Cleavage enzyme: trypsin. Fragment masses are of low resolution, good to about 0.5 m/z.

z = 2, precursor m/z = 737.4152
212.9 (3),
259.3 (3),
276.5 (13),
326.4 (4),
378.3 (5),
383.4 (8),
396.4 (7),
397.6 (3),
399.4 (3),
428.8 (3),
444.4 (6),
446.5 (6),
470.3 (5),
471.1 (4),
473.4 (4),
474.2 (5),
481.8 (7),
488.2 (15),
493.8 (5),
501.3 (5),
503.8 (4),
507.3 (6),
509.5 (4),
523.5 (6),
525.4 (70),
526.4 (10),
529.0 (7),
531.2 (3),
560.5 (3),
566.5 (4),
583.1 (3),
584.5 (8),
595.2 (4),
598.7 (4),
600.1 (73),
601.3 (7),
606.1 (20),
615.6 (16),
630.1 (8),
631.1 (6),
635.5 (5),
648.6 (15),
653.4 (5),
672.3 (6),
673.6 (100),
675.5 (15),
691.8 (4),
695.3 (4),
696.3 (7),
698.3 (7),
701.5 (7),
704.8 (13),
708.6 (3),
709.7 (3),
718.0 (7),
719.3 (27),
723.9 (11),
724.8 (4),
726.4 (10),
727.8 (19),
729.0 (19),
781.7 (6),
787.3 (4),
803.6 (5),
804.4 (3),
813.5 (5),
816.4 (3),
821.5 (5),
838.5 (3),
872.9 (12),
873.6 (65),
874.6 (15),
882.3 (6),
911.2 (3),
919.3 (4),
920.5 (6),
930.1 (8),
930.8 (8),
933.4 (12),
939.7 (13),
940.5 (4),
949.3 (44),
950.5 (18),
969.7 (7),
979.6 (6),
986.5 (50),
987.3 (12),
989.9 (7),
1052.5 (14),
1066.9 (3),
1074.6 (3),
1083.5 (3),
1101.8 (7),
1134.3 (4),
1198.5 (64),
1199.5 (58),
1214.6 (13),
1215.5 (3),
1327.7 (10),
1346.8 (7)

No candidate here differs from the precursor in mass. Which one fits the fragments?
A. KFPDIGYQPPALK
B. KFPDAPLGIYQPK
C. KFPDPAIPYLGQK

Candidate A.

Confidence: confident, 99%
Assignments: b4-H2O+ (470.3), b4-NH3+ (471.1), b4+ (488.2), y5-H2O+ (507.3), y5+ (525.4), y5+ M+1 (526.4), b5-H2O+ (583.1), y11++ (600.1), y6+ (653.4), y12++ (673.6), y7+ (816.4), b7+ (821.5), y8+ (873.6), y8+ M+1 (874.6), b8+ (949.3), b8+ M+1 (950.5), y9+ (986.5), y9+ M+1 (987.3), y10-H2O+ (1083.5), y11+ (1198.5), y11+ M+1 (1199.5), b11+ (1214.6), b11+ M+1 (1215.5), b12+ (1327.7)